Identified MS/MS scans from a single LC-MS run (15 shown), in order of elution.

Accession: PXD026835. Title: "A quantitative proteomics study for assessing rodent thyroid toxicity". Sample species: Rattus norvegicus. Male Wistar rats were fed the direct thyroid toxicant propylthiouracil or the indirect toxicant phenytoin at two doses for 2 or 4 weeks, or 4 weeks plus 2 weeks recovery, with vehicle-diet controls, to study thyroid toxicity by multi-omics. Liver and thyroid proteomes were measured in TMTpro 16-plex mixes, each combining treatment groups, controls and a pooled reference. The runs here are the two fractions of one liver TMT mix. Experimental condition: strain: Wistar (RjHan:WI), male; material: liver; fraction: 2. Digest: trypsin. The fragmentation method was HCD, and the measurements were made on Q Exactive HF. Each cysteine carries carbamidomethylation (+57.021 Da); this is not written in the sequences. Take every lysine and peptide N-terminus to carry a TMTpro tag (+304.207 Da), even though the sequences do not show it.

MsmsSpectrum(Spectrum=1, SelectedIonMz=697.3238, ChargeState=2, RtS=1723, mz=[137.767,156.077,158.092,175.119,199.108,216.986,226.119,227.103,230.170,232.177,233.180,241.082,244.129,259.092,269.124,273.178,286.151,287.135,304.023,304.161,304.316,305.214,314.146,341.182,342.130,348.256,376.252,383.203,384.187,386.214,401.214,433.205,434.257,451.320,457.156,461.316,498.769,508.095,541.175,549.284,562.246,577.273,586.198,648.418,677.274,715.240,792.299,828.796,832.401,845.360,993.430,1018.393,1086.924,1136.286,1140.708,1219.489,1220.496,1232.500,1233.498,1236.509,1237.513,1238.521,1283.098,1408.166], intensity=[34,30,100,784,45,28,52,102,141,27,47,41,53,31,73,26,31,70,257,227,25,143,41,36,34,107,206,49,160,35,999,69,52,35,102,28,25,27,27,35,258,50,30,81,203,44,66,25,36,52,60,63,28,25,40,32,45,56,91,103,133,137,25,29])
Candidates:
* APEDDEEER (prob. 99%)
Mass error: +0.1 ppm
Explained intensity: 42%
Peak annotations:
175.119 y1
562.246 y4
304.161 y2
376.252 b1
677.274 y5
305.214 tag ion
348.256 a1
457.156 int(PEDD)
158.092 y1-NH3
287.135 y2-NH3
433.205 y3
792.299 y6
1018.393 y8
715.240 int(PEDDEE)
832.401 b5
342.130 int(PED)
286.151 y2-H2O
586.198 int(PEDDE)

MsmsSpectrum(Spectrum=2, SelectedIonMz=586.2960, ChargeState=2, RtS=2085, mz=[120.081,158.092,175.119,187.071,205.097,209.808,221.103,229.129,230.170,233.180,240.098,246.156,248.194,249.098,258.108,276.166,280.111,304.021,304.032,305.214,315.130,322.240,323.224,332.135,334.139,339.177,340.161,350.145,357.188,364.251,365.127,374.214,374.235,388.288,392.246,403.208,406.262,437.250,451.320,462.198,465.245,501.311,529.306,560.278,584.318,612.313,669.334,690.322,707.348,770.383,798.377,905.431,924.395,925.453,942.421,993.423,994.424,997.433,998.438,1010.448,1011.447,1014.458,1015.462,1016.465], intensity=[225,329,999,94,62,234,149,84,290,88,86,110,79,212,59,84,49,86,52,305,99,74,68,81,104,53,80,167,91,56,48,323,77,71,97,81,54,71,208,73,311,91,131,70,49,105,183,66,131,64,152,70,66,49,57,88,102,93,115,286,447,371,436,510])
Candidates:
* CFGEQAR (prob. 99%)
Mass error: -0.2 ppm
Explained intensity: 41%
Peak annotations:
175.119 y1
158.092 y1-NH3
374.214 y3
465.245 b1
305.214 tag ion
120.081 imm F
669.334 b3
798.377 b4
707.348 y6
246.156 y2
612.313 b2
334.139 int(FGE)
315.130 int(GEQ)
357.188 y3-NH3
229.129 y2-NH3
462.198 int(FGEQ)
437.250 a1
560.278 y5
690.322 y6-NH3
770.383 a4
584.318 a2

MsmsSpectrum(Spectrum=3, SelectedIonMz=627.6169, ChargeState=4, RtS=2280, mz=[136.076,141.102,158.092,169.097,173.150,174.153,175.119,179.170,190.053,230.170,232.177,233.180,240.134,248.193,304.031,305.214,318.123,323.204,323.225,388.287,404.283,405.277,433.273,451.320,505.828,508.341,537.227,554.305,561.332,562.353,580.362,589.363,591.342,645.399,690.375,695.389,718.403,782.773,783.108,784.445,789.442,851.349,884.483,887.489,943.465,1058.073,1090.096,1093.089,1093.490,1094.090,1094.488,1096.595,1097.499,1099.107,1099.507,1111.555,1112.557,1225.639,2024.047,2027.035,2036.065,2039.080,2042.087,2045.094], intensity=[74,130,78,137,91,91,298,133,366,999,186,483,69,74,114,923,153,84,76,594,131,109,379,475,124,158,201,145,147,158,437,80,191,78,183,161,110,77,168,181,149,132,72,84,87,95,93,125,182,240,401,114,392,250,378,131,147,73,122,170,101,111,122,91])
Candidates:
* QQEKEEKDEK (prob. 99%)
Mass error: -0.0 ppm
Explained intensity: 23%
Peak annotations:
305.214 tag ion
451.320 y1
580.362 y2
433.273 b1
690.375 b3
695.389 y3
562.353 y2-H2O
561.332 b2
405.277 a1

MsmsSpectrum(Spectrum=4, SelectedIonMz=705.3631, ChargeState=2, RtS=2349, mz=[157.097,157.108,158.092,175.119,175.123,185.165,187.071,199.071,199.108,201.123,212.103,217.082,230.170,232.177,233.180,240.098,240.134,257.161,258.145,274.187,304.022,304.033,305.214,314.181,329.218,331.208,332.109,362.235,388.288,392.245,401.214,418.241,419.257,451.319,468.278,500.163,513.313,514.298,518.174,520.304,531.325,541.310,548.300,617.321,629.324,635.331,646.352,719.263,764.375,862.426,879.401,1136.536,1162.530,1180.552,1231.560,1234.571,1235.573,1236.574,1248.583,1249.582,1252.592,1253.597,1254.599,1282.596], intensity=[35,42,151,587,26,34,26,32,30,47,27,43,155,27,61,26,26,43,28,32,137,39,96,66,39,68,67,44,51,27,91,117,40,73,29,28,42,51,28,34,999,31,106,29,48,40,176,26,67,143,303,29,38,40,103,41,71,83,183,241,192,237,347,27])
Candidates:
* GGESEDISGVR (prob. 99%)
Mass error: -0.2 ppm
Explained intensity: 60%
Peak annotations:
531.325 y5
175.119 y1
879.401 b6
646.352 y6
158.092 y1-NH3
862.426 y8
418.241 y4
548.300 b3
305.214 tag ion
401.214 y4-NH3
331.208 y3
764.375 b5
332.109 int(SED)
314.181 y3-NH3
514.298 y5-NH3
629.324 y6-NH3
201.123 int(IS)
362.235 b1
217.082 int(ES)
257.161 y2-NH3
157.108 y1-H2O
513.313 y5-H2O
635.331 b4
419.257 b2
157.097 int(GV)
520.304 a3
199.071 int(ES-H2O)
274.187 y2
1136.536 b9
617.321 b4-H2O
258.145 int(ISG)
187.071 int(GE)
240.134 int(ISG-H2O)

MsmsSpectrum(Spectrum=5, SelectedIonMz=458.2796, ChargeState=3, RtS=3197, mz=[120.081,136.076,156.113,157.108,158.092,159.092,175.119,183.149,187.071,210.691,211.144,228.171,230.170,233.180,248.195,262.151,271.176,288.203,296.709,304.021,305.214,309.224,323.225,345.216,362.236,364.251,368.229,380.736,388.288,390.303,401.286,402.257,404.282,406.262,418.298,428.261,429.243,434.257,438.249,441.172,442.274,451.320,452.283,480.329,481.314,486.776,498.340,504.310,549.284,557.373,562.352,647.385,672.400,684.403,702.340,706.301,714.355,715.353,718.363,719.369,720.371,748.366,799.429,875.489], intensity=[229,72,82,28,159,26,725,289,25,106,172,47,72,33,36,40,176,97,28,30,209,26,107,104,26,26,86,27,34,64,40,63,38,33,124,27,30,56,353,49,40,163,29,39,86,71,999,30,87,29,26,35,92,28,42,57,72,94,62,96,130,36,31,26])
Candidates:
* LRDADPILR (prob. 99%)
Mass error: +0.8 ppm
Explained intensity: 63%
Peak annotations:
498.340 y4
175.119 y1
438.249 b5++
183.149 int(PI-CO)
305.214 tag ion
271.176 y2-NH3
211.144 int(PI)
158.092 y1-NH3
418.298 b1
345.216 b3++
288.203 y2
672.400 b3-NH3
481.314 y4-NH3
486.776 b6++
390.303 a1
401.286 y3
480.329 y4-H2O
799.429 y7
429.243 b5-H2O++
557.373 b2-NH3
157.108 y1-H2O
684.403 y6
380.736 b4++
875.489 b5
187.071 int(DA)

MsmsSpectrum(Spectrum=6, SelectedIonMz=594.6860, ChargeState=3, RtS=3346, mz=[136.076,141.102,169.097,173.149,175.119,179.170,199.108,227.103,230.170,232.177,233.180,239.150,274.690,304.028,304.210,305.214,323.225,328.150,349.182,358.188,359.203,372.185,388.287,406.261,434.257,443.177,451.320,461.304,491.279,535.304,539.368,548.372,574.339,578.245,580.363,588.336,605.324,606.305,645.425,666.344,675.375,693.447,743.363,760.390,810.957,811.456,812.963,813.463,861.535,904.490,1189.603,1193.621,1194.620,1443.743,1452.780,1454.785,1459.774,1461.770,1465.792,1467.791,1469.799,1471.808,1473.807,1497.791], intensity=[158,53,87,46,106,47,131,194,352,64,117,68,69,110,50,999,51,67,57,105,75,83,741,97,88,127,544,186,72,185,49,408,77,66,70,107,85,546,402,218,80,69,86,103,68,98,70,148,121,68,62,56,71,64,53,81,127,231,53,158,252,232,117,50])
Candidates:
* TEMVRPALEK (prob. 90%)
Mass error: -0.3 ppm
Explained intensity: 24%
Peak annotations:
305.214 tag ion
451.320 y1
666.344 b3
535.304 b2
861.535 y5
406.261 b1
580.363 y2
693.447 y3
904.490 b5-NH3

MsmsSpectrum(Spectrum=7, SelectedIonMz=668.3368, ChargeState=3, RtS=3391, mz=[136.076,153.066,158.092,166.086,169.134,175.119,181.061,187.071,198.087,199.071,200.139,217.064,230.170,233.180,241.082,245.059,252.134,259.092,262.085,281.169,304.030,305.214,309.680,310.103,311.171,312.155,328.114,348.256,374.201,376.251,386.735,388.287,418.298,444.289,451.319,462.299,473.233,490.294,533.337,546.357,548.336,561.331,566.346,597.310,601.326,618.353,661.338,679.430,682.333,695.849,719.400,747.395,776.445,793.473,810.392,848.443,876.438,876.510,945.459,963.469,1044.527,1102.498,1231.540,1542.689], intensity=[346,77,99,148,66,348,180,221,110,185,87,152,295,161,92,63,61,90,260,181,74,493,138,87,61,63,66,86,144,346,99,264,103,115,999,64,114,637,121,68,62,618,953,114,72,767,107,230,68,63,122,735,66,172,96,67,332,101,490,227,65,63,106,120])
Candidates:
* RPVDEYEQCYLAR (prob. 90%)
Mass error: -0.9 ppm
Explained intensity: 16%
Peak annotations:
305.214 tag ion
175.119 y1
136.076 imm Y
1542.689 y12
597.310 b7++
661.338 b8++
1231.540 y9
158.092 y1-NH3
386.735 b4++
810.392 y6
682.333 y5
1102.498 y8
Likely also present: ANAGEESVM(ox)NLDK, 3+, precursor 668.02. Ions: y1 451.319, b2 490.294, b3 561.331, y2 566.346, b4 618.353, y3 679.430, b5 747.395, y4 793.473, b6 876.438, b7 963.469

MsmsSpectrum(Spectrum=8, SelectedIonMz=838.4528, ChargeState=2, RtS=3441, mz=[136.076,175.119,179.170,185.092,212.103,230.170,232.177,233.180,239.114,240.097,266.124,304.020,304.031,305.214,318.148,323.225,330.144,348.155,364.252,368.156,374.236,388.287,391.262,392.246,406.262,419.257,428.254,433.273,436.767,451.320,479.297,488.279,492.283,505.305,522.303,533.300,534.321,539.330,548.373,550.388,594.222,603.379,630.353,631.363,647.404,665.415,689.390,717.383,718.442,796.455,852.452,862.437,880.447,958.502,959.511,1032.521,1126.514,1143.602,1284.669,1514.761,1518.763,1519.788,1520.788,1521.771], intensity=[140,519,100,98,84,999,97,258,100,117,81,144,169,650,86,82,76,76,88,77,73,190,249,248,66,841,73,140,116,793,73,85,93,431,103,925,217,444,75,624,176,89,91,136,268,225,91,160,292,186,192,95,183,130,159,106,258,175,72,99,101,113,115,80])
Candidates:
* NNPSYMDVK (prob. 99%)
Mass error: +0.8 ppm
Explained intensity: 54%
Peak annotations:
533.300 b2
419.257 b1
451.320 y1
305.214 tag ion
550.388 y2
505.305 a2
647.404 y3-H2O
1126.514 b7
391.262 a1
665.415 y3
852.452 a5
796.455 y4
880.447 b5
594.222 int(PSYMD)
1143.602 y7
717.383 b4
959.511 y5
136.076 imm Y
185.092 int(PS)
862.437 b5-H2O
689.390 a4
630.353 b3
212.103 int(NP)
330.144 int(PSY-H2O)
348.155 int(PSY)

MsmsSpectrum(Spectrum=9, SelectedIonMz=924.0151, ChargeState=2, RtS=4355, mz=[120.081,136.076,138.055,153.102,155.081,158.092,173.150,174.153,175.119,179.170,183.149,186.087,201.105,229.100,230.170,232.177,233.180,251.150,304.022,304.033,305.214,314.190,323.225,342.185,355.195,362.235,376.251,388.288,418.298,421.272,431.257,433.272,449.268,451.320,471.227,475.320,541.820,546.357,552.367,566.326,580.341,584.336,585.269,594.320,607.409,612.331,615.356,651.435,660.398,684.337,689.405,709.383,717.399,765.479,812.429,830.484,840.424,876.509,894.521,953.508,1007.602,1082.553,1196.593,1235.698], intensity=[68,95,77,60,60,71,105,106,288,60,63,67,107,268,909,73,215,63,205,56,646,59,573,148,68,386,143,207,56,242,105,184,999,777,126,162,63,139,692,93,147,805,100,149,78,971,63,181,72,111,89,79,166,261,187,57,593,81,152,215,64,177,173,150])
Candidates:
* GSYPMIENVTK (prob. 99%)
Mass error: +0.0 ppm
Explained intensity: 65%
Peak annotations:
449.268 b2
612.331 b3
584.336 a3
451.320 y1
552.367 y2
305.214 tag ion
840.424 b5
362.235 b1
229.100 int(PM)
765.479 y4
421.272 a2
953.508 b6
812.429 a5
651.435 y3
1082.553 b7
1196.593 b8
894.521 y5
1235.698 y8
594.320 b3-H2O
342.185 int(PMI)
471.227 int(PMIE)
684.337 int(PMIENV)
201.105 int(PM-CO)
431.257 b2-H2O
585.269 int(PMIEN)
136.076 imm Y
876.509 y5-H2O
709.383 b4
1007.602 y6

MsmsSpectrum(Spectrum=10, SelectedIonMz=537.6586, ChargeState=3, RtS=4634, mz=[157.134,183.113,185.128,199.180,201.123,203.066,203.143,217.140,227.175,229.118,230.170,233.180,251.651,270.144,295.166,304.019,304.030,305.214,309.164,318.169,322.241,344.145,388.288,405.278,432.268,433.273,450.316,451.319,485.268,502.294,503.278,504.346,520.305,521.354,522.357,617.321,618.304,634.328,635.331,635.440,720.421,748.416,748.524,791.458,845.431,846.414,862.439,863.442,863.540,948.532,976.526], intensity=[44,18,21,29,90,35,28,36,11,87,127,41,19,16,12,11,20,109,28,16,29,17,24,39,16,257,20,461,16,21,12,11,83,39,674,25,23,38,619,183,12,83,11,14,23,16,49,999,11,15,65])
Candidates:
* QSDLDILAK (prob. 99%)
Mass error: +0.2 ppm
Explained intensity: 87%
Peak annotations:
863.442 b5
522.357 y2
635.331 b3
451.319 y1
433.273 b1
635.440 y3
305.214 tag ion
201.123 int(DL-CO)
229.118 int(DL)
748.416 b4
520.305 b2
976.526 b6
157.134 int(LA-CO)
405.278 a1
203.066 int(SD)
199.180 int(IL-CO)
617.321 b3-H2O
845.431 b5-H2O
618.304 b3-NH3
185.128 int(LA)
502.294 b2-H2O
344.145 int(DLD)
846.414 b5-NH3
948.532 a6
720.421 a4
503.278 b2-NH3
748.524 y4
227.175 int(IL)
504.346 y2-H2O

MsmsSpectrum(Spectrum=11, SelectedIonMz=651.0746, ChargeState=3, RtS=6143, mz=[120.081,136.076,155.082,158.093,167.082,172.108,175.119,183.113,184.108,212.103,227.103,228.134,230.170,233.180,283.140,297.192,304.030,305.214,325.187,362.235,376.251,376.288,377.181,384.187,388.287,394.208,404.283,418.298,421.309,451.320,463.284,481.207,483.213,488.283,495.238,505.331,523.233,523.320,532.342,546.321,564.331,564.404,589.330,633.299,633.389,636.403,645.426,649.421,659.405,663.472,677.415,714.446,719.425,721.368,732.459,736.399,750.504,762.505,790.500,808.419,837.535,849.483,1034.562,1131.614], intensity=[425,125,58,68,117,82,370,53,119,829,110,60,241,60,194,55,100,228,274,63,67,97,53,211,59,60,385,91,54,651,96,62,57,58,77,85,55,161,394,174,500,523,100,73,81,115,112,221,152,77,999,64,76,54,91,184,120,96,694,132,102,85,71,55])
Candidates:
* GTTLIPNLSSVLK (prob. 99%)
Mass error: +0.5 ppm
Explained intensity: 44%
Peak annotations:
677.415 b4
790.500 b5
451.320 y1
564.404 y2
564.331 b3
325.187 int(IPN)
305.214 tag ion
649.421 a4
546.321 b3-H2O
659.405 b4-H2O
750.504 y4
837.535 y5
762.505 a5
463.284 b2
663.472 y3
362.235 b1

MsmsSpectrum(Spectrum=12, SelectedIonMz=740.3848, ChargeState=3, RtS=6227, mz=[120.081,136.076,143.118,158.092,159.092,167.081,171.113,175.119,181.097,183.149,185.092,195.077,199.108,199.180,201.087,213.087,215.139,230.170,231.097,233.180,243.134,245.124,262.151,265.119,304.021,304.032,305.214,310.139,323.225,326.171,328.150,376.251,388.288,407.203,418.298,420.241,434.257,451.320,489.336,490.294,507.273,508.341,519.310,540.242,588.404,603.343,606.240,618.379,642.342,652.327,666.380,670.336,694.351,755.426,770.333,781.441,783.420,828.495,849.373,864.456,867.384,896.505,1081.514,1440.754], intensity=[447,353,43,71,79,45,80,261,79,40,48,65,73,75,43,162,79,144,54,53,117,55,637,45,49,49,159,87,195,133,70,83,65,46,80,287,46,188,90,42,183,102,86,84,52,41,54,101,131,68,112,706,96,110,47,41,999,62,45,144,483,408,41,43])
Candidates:
* DSYLILETLPTEYDSR (prob. 99%)
Mass error: -0.2 ppm
Explained intensity: 66%
Peak annotations:
783.420 b4
670.336 b3
262.151 y2
867.384 y7
896.505 b5
136.076 imm Y
420.241 b1
175.119 y1
507.273 b2
213.087 int(ET-H2O)
305.214 tag ion
642.342 a3
243.134 int(LE)
755.426 a4
310.139 int(PTE-H2O)
540.242 y4
171.113 int(PT-CO)
181.097 int(PT-H2O)
215.139 int(TL)
199.108 int(PT)
158.092 y1-NH3
328.150 int(PTE)
652.327 b3-H2O
245.124 y2-NH3
231.097 int(ET)
606.240 int(PTEYD)
770.333 y6
849.373 y7-H2O
1081.514 y9

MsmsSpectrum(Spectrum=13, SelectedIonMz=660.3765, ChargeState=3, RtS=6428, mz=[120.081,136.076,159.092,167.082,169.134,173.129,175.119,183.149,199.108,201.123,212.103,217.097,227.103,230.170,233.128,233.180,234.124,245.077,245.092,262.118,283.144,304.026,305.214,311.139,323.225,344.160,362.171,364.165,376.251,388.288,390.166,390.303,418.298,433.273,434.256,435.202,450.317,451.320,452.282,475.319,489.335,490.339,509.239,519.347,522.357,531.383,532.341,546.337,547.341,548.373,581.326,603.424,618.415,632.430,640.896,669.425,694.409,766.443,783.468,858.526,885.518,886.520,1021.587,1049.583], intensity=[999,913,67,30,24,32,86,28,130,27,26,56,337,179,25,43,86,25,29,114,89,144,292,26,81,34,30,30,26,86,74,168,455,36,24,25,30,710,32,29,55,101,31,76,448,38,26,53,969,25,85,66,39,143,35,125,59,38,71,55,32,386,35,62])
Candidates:
* IEIPEYFNFAK (prob. 99%)
Mass error: +0.8 ppm
Explained intensity: 78%
Peak annotations:
120.081 imm F
547.341 b2
136.076 imm Y
451.320 y1
418.298 b1
522.357 y2
886.520 b5
227.103 int(PE)
305.214 tag ion
390.303 a1
632.430 a3
199.108 int(PE-CO)
669.425 y3
262.118 int(FN)
283.144 int(YF-CO)
234.124 int(FN-CO)
519.347 a2
390.166 int(PEY)
783.468 y4
1049.583 b6
858.526 a5
766.443 y4-NH3
1021.587 a6
311.139 int(YF)

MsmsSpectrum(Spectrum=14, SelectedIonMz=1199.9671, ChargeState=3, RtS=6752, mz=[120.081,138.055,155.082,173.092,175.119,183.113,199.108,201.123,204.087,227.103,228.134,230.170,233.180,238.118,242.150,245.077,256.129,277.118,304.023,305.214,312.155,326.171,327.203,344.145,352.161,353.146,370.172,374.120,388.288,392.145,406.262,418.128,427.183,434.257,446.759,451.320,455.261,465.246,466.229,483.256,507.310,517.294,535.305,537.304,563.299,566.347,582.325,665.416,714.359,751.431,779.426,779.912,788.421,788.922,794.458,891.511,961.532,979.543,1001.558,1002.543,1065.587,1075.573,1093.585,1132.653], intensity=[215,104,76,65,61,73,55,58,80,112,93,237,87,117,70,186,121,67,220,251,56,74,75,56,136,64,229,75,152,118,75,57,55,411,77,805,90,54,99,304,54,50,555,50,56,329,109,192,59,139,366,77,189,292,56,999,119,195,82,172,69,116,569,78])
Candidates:
* ETPFLSNPGTNLVFEDEVTALQPEVDK (prob. 90%)
Mass error: +1.3 ppm
Explained intensity: 77%
Peak annotations:
891.511 y5
451.320 y1
1093.585 b7
535.305 b2
434.257 b1
779.426 b4
566.347 y2
483.256 int(PGTNL)
305.214 tag ion
370.172 int(NPGT)
120.081 imm F
979.543 b6
665.416 y3
245.077 int(ED)
1002.543 y6-NH3
751.431 a4
256.129 int(PGT)
961.532 b6-H2O
392.145 int(FED)
238.118 int(PGT-H2O)
1075.573 b7-H2O
227.103 int(PE)
582.325 int(PGTNLV)
228.134 int(NL)
1001.558 y6-H2O
1132.653 y7
155.082 int(PG)
406.262 a1
374.120 int(EDE)
327.203 int(NLV)
326.171 int(PEV)
183.113 int(LS-H2O)
242.150 int(LQ)
1065.587 a7
277.118 int(FE)
173.092 int(TA)
201.123 int(LS)
344.145 int(DEV)
794.458 y4
199.108 int(TP)
507.310 a2
517.294 b2-H2O

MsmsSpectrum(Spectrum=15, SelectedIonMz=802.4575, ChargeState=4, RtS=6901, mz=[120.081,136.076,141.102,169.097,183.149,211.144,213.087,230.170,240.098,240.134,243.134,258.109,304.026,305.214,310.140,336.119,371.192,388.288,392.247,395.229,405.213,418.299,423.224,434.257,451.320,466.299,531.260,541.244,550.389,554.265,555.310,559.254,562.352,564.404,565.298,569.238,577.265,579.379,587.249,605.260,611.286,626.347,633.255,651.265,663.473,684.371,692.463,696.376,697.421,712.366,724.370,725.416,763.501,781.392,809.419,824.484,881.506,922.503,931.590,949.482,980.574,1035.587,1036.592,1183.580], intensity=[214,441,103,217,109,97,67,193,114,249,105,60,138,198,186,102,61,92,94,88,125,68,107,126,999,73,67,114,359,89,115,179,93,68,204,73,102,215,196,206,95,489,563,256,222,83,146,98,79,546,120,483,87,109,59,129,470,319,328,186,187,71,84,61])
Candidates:
* SYAVVGVPPDIMGIGPAYAIPAALQK (prob. 90%)
Mass error: -1.9 ppm
Explained intensity: 45%
Peak annotations:
451.320 y1
626.347 b3
725.416 b4
881.506 b6
136.076 imm Y
931.590 y6
240.134 int(PAA)
579.379 y2
305.214 tag ion
980.574 b7
310.140 int(PPD)
692.463 y3
824.484 b5
555.310 b2
423.224 int(PPDI)
611.286 int(PPDIMG)
392.247 b1
562.352 y2-NH3
554.265 int(PPDIM)
763.501 y4
697.421 a4
466.299 y6++